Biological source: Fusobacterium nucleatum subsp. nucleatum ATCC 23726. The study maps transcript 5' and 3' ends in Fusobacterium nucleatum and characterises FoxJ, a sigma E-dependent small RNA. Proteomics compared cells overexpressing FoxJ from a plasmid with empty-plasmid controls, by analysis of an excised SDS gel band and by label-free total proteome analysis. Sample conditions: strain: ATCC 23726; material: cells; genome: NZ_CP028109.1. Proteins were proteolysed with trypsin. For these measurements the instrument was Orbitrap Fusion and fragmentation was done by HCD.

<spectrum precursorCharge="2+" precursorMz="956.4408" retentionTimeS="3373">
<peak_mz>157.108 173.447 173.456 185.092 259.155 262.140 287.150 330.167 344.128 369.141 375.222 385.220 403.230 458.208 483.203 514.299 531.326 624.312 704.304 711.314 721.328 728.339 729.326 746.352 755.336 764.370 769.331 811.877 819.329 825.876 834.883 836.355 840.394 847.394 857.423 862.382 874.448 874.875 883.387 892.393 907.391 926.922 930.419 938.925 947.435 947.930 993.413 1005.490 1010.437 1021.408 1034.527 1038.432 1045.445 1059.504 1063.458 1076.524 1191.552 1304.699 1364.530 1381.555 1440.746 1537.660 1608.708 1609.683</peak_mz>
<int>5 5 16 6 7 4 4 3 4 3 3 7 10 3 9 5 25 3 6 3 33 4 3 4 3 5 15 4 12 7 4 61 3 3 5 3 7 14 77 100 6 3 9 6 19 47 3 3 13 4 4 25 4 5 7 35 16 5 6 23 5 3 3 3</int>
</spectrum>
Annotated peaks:
y2	262.14
y3	375.22
y4	531.33
y7	874.45
y8	1005.49
y9	1076.52
y10	1191.55
y15	1608.71
b7	721.33
b8	836.36
b9	907.39
b10	1038.43
b13	1381.56
b14	1537.66
b14++	769.33
b15++	825.88
b16++	883.39
y4-NH3	514.30
y7-NH3	857.42
y9-NH3	1059.50
b2-NH3	287.15
b7-NH3	704.30
b8-NH3	819.33
b10-NH3	1021.41
b13-NH3	1364.53
b16-NH3++	874.88
a10	1010.44
parent-H2O++	947.44
parent-NH3++	947.93
int. PMD	344.13
int. DRI	385.22
int. PMDRID	728.34
Interpretation: RFAGSSDDAMPMDRIDK (prob. 0.99)
Mods: none
Chemical formula: C78H126N24O28S2
Calculated monoisotopic mass: 1910.8615 Da
Mass error: +2.9 ppm
Share of listed intensity explained: 66%
Backbone bonds with an ion: 9 of 16
Species: Fusobacterium nucleatum